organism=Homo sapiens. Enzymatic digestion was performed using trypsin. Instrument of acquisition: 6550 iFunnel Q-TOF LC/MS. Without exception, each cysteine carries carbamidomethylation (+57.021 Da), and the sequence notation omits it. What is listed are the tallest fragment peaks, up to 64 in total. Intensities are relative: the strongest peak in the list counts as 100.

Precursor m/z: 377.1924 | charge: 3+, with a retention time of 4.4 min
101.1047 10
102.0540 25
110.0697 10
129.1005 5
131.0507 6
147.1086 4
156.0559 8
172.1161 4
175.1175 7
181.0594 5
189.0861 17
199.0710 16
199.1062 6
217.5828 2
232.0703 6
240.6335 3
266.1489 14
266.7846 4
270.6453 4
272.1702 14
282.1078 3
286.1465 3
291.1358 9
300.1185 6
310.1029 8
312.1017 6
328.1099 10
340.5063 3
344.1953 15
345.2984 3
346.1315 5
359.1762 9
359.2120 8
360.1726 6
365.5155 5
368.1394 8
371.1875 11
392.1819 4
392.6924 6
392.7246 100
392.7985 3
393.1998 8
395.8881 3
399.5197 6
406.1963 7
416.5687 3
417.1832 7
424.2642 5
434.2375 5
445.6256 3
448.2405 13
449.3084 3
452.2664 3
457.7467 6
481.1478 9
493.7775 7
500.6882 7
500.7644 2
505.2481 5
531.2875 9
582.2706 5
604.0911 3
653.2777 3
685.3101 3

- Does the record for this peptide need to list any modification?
  No, nothing to report.

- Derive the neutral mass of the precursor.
  It is 1128.555 Da, since (m/z − 1.00728) × 3 gives that value.

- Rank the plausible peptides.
  ESEPRPTSAR
Match probability: 99%
Alternative assignments: none

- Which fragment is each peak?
  y1 175.1175, y4 434.2375, y5 531.2875, y5²⁺ 266.1489, y6²⁺ 344.1953, y7²⁺ 392.7246, y9²⁺ 500.7644, y8-H2O²⁺ 448.2405, b2-H2O 199.0710, b3-H2O 328.1099, b5-H2O²⁺ 291.1358, a1 102.0540, a2 189.0861, parent-H2O³⁺ 371.1875, int(PT) 199.1062

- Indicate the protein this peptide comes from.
  Enoyl-CoA hydratase domain-containing protein 3, mitochondrial (ECHDC3, Q96DC8), residues 42 to 51.

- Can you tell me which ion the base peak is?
  For m/z 392.7246, the assignment is y7²⁺: the last 7 residues (PRPTSAR), charge 2+.

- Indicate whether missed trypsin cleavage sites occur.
  None.